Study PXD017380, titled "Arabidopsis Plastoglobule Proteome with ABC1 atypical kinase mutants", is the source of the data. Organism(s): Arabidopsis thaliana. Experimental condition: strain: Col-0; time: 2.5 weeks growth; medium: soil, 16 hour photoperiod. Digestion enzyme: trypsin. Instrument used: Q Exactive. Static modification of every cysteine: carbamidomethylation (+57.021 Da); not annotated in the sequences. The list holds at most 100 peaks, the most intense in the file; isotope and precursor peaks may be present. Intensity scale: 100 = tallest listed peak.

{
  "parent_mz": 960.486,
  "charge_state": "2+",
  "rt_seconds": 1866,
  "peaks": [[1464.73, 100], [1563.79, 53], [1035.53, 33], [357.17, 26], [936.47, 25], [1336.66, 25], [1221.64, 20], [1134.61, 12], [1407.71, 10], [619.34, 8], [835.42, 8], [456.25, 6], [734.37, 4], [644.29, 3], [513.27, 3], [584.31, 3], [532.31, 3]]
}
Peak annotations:
b(4): 456.25
b(5): 513.27
b(6): 584.31
y(10): 1336.66
y(11): 1407.71
y(12): 1464.73
Assignment: IADRGAEFVPAREWM[Oxidation]R [60%]